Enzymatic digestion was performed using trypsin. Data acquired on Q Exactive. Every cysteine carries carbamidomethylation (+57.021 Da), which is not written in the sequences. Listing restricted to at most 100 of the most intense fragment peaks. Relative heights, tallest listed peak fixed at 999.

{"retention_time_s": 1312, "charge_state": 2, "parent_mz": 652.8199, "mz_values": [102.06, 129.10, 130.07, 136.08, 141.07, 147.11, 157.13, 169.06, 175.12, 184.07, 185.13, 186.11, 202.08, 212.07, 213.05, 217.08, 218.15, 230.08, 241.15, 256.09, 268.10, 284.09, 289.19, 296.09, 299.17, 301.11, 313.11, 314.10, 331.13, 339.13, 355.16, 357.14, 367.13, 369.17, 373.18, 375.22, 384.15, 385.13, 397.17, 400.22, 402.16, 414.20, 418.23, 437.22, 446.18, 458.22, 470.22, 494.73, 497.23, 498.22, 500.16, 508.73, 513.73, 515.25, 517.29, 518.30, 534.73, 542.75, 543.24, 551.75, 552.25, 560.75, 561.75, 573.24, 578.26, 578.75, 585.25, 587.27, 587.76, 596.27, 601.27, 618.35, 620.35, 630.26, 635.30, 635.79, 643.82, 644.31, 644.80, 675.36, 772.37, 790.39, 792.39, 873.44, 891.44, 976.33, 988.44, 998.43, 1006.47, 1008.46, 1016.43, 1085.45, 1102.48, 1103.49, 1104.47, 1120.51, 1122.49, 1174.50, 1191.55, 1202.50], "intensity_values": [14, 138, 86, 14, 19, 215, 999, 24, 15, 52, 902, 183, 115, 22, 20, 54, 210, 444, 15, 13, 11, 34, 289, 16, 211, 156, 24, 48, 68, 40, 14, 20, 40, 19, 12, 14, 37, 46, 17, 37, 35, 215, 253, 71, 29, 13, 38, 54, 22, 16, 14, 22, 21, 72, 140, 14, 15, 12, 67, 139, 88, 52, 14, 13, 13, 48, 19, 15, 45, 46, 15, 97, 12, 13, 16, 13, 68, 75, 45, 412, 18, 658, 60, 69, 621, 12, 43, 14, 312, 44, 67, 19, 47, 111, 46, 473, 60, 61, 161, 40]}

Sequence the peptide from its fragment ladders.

The neutral mass calculated from the precursor m/z 652.8199 and charge 2+ is 1303.625 Da.

y series, read from the C-terminus, starting from water plus a proton (19.018):
y1 147.11: +128.09 = K
y2 218.15: +71.04 = A
y3 289.19: +71.04 = A
y4 418.23: +129.04 = E
y6 618.35: +200.12 = tentatively L/I + S, or T + V, order unknown
y7 675.36: +57.01 = G
y8 790.39: +115.03 = perhaps D
y9 891.44: +101.05 = T
y10 1006.47: +115.03 = D
y11 1120.51: +114.04 = N
y12 1191.55: +71.04 = A
MH+ exceeds the last y ion by 113.08, corresponding to L/I

b series | from N-terminus | start H+ (1.007):
b2 185.13: +184.12 = tentatively A + L/I, order unknown
b3 299.17: +114.04 = N
b4 414.20: +115.03 = D
b5 515.25: +101.05 = T
b6 630.26: +115.01 = perhaps D
b 1016.43: +386.17 = a gap, not read here
Step from the final b ion to the whole peptide (MH+ - H2O): 270.19 = a gap, not read here

These steps get as far as LANDT<gap 115.01>G<gap 200.12>EAAK, leaving the gaps open. L is written for L/I.

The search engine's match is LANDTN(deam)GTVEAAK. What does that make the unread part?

115.01: N(deam), 115.027 by calculation
200.12: TV, 200.116 by calculation
Its calculated mass is 1303.626 Da, and the precursor gives 1303.625.

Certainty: high, 99%
Fragment annotation:
ion	m/z
a2	157.13
b2	185.13
y8	790.39
y9	891.44
y11	1120.51
internal ND	230.08
y7	675.36
y10	1006.47
y3	289.19
y4	418.23
b4	414.20
y1	147.11
b3	299.17
y2	218.15
y12	1191.55
internal AND	301.11
y11-H2O++	551.75
y1-H2O	129.10
internal ND-CO	202.08
y11-NH3	1103.49
y6	618.35
y11-NH3++	552.25
p-NH3++	644.31
b5	515.25
y9-H2O++	437.22
y9-H2O	873.44
internal NDT	331.13
p-H2O++	643.82
b10	1016.43
internal DT	217.08
y10-H2O++	494.73
y11++	560.75
y11-H2O	1102.48
y12++	596.27
y12-NH3++	587.76
y10-H2O	988.44
y4-H2O	400.22
internal ANDT	402.16
internal NDT-H2O	313.11
b5-H2O	497.23
y8-H2O	772.37
b4-NH3	397.17
b5-NH3	498.22
y12-H2O++	587.27
b10-H2O	998.43
Imm-E	102.06
b6	630.26